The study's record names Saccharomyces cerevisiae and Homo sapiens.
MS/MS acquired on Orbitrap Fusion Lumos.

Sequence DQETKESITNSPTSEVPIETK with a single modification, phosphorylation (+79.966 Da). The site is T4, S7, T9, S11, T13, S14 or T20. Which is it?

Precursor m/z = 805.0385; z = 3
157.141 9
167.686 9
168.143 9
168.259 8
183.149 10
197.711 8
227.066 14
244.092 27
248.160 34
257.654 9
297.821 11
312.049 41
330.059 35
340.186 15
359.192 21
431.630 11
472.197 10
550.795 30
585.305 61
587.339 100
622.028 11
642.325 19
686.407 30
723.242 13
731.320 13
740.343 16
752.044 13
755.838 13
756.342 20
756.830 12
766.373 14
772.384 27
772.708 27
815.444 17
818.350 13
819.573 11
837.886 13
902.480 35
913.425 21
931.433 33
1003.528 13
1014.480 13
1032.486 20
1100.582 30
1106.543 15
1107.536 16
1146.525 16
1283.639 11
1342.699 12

The modification is placed on S11, which gives DQETKESITNS[Phospho]PTSEVPIETK. Ion evidence (b9+ at 1032.486 and b10+ at 1146.525) fits S11, not T9. y10++ at 550.795 and y9+ at 1003.528 can be explained by S11 but not by T13. Fits S11, not S14: y10++ at 550.795, y8+ at 902.480 and y9+ at 1003.528.

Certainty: 0.99
Fragment ions: [(227.066, "b2-NH3+"), (244.092, "b2+"), (248.160, "y2+"), (340.186, "int(PIE)"), (359.192, "y3-H2O+"), (550.795, "y10++"), (585.305, "y11-H3PO4++"), (587.339, "y5+"), (642.325, "y12-H3PO4++"), (686.407, "y6+"), (731.320, "b6+"), (772.384, "precursor-H3PO4+++"), (772.708, "precursor-H3PO4+++ iso1"), (815.444, "y7+"), (818.350, "b7+"), (902.480, "y8+"), (913.425, "b8-H2O+"), (931.433, "b8+"), (1003.528, "y9+"), (1014.480, "b9-H2O+"), (1032.486, "b9+"), (1100.582, "y10+"), (1146.525, "b10+"), (1283.639, "y12-H3PO4+")]